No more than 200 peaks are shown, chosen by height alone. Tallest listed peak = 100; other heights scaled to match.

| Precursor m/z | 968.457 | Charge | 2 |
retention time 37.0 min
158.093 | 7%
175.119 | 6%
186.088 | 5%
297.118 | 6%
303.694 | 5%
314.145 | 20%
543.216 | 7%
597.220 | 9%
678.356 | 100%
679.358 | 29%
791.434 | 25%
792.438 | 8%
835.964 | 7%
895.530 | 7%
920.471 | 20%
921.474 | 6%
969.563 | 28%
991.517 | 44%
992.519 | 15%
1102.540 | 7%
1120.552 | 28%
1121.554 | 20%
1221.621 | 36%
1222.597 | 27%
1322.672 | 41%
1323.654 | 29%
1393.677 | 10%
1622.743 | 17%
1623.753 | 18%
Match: NAQNDATTEAELPTAYAR [firm]
Chemical formula: C80H126N24O32
Calculated mass: 1934.8970 Da
Share of listed intensity explained: 82%
Backbone bonds with an ion: 11 of 17
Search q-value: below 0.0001
From protein: Large ribosomal subunit protein uL22 (rplV, A0A9R0U636)
Position in protein: 2-19
Taxon: Amycolatopsis mediterranei
Order not shown by the fragments: N1-A2, N4-D5, P13-A17
Marked peaks:
158.093: a2
175.119: y1
186.088: b2
297.118: b3-NH3
314.145: b3
543.216: b5
597.220: b6-NH3
678.356: y6
679.358: y6 M+1
791.434: y7
792.438: y7 M+1
920.471: y8
921.474: y8 M+1
991.517: y9
992.519: y9 M+1
1102.540: y10-H2O
1120.552: y10
1121.554: y10 M+1
1221.621: y11
1322.672: y12
1393.677: y13
1622.743: y15
1623.753: y15 M+1

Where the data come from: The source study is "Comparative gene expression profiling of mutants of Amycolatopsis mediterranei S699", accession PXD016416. The analysed material came from Amycolatopsis mediterranei S699. The sample: material: cells. The digestion used trypsin. Instrument: Q Exactive.